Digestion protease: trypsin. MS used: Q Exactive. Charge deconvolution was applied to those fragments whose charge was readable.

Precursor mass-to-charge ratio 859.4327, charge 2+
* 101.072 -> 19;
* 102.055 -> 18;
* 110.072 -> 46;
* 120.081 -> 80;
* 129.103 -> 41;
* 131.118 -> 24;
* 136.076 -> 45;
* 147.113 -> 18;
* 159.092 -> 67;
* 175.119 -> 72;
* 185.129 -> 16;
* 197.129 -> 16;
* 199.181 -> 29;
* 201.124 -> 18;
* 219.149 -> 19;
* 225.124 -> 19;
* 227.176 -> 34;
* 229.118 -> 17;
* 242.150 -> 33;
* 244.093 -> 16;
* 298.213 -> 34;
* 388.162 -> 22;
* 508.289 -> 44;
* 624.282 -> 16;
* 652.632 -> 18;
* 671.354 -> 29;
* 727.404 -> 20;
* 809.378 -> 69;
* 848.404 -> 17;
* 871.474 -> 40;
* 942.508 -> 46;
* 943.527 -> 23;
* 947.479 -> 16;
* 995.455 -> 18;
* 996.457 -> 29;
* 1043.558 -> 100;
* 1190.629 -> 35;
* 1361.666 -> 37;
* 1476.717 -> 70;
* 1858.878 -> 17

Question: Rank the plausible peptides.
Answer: IQDGNFTATVYGYIR (prob. 99%)

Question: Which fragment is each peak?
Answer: 101.072 [Imm-Q], 120.081 [Imm-F], 136.076 [Imm-Y], 175.119 [y1], 201.124 [TV internal], 225.124 [b2-NH3], 242.150 [b2], 244.093 [QD internal], 508.289 [y4], 671.354 [y5], 871.474 [y7], 942.508 [y8], 1043.558 [y9], 1190.629 [y10], 1476.717 [y13]

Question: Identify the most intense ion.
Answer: At m/z 1043.558: y9, corresponding to the last 9 residues (TATVYGYIR), charge 1+.

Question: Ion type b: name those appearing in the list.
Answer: b2.